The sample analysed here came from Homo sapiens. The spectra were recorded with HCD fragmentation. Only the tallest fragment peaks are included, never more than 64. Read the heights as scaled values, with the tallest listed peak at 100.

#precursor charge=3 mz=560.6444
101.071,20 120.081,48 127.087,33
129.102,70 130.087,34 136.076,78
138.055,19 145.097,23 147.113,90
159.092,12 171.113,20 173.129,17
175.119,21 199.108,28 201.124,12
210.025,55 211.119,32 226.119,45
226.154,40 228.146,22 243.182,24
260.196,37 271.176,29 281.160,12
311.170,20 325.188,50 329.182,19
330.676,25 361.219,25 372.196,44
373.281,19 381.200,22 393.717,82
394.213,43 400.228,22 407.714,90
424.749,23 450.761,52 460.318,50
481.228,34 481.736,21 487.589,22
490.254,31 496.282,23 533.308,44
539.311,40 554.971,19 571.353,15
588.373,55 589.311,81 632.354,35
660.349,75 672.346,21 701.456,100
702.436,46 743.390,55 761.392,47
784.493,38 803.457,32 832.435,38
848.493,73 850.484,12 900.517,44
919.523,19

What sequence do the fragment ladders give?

The uncharged mass of the precursor at m/z 560.6444 (3+) is 1678.911 Da.

The y series goes from the C-terminus, and its starting value is water plus a proton (19.018):
y1 147.113: +128.095 = K
y2 260.196: +113.083 = L/I
y3 373.281: +113.085 = L/I
y4 460.318: +87.037 = S
y5 588.373: +128.055 = Q
y6 701.456: +113.083 = L/I
y7 848.493: +147.037 = M(+15.99)
y8 919.523: +71.030 = A
MH+ exceeds the last y ion by 760.40, corresponding to a stretch of undetermined residues

b series, read from the N-terminus, beginning at a proton (1.007):
b2 228.146: +227.139 = a gap consistent with A + R, or L/I + N, or Q + V
b ion 589.311: +361.165 = a stretch of undetermined residues
b ion 660.349: +71.038 = A
b ion 761.392: +101.043 = T
b ion 832.435: +71.043 = A

Sequence with mass gaps: <227.139><361.165>ATAM(ox)LQSLLK. L = Leu or Ile.

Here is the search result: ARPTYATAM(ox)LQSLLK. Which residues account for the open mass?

AR accounts for the 227.139 gap (calc. 227.138).
PTY accounts for the 361.165 gap (calc. 361.164).
The whole peptide comes to 1678.908 Da, against 1678.911 measured.

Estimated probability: 0.99
Annotation: imm Q (101.07); y1-H2O (129.10); y1-NH3 (130.09); imm Y (136.08); y1 (147.11); int PT-CO (171.11); int SL-CO (173.13); int PT (199.11); int SL (201.12); b2-NH3 (211.12); b2 (228.15); y2 (260.20); int LQS-H2O (311.17); int LQS (329.18); b6²⁺ (330.68); b7-H2O²⁺ (372.20); y3 (373.28); b7²⁺ (381.20); b8-H2O²⁺ (407.71); y7²⁺ (424.75); y4 (460.32); b9-H2O²⁺ (481.23); precursor-CH4SO³⁺ (539.31); precursor-NH3³⁺ (554.97); y5-NH3 (571.35); y5 (588.37); b5 (589.31); a6 (632.35); b6 (660.35); y6 (701.46); b7-H2O (743.39); b7 (761.39); y7-CH4SO (784.49); b8 (832.44); y7 (848.49); y8 (919.52)